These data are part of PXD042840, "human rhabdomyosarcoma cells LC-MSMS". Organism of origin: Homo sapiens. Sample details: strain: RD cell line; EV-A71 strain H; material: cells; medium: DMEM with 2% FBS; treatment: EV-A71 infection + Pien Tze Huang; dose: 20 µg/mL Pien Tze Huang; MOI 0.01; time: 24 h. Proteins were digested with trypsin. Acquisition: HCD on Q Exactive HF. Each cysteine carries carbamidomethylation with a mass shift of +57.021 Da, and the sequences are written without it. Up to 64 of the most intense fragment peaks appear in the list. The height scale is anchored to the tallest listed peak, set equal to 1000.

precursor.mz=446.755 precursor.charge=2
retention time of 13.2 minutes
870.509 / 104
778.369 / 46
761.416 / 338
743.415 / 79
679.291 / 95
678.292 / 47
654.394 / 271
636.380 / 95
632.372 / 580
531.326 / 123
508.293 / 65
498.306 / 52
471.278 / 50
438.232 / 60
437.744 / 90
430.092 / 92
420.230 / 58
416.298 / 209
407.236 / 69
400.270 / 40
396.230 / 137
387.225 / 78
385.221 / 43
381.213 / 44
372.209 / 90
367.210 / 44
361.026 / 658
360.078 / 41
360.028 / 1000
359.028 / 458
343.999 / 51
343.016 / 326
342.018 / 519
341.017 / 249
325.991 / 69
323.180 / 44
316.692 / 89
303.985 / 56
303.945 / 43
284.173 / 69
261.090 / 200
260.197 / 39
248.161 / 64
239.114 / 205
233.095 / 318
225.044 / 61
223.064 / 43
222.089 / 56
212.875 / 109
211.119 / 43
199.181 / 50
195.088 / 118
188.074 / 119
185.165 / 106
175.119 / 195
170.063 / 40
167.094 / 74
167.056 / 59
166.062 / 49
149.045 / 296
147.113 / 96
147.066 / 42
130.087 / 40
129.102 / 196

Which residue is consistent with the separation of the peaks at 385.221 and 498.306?
Difference 113.085, in line with leucine or isoleucine (L/I) (residue mass 113.084).

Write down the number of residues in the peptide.
It has 8 residues.

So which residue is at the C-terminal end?
K, lysine.

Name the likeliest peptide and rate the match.
THGVLHTK (99%)

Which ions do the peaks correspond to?
147.11,y1
248.16,y2
385.22,y3
498.31,y4
654.39,y6
396.23,y7^2
239.11,b2
508.29,b5
323.18,b6^2
129.10,y1-18
130.09,y1-17
367.21,y3-18
636.38,y6-18
387.23,y7-18^2
211.12,a2
437.74,parent-18^2

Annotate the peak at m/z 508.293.
Ion b5 is the peak at m/z 508.293: the first 5 residues (THGVL), charge 1+.

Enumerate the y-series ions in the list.
y1, y2, y3, y4, y6 and y7.

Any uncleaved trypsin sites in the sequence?
It has none.